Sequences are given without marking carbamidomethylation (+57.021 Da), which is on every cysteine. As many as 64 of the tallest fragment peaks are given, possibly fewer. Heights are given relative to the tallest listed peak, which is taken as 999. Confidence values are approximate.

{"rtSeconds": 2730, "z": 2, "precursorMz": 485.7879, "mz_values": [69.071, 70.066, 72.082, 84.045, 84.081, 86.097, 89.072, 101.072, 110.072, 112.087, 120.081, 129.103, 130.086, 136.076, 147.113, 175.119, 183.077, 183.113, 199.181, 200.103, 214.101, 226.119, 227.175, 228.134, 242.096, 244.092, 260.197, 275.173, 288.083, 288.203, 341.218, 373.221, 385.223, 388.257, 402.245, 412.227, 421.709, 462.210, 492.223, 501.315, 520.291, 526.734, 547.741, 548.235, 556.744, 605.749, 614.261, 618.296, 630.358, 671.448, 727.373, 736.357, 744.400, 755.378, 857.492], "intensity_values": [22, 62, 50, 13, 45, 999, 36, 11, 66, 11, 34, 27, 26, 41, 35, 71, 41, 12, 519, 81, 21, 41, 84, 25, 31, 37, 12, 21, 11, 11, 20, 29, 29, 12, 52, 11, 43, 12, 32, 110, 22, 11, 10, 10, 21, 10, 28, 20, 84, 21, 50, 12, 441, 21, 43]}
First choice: LINEVNLR (0.99)
Chemical formula: C42H75N13O13
Matched intensity: 73%
Source protein: carnitine O-palmitoyltransferase (whd, Q9V3K9)
Location: 537-544
Observed mass: 969.561 Da
Peak labels: 72.082 V immonium; 84.045 E-H2O immonium; 86.097 L/I immonium; 112.087 R-NH3 immonium; 175.119 y1; 199.181 a2; 227.175 b2; 228.134 IN internal; 244.092 NE internal; 288.203 y2; 341.218 b3; 385.223 y3-NH3; 402.245 y3; 501.315 y4; 630.358 y5; 727.373 y6-NH3; 744.400 y6; 857.492 y7

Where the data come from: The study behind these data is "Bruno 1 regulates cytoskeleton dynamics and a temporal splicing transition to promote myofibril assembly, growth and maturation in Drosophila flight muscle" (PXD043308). Taxon: Drosophila melanogaster. The study examines how the CELF family RNA-binding protein Bruno 1 (Bru1) controls myofibril assembly, growth and maturation and a developmental splicing transition in Drosophila indirect flight muscle. Whole-proteome label-free mass spectrometry compared control (w1118) and bru1 mutant (bru1M2) flight muscle at 72 h after puparium formation and in 1-day adults, with 4 biological replicates per genotype, alongside mRNA-Seq. Digestion of the proteins employed trypsin. Acquisition: HCD on Q Exactive HF.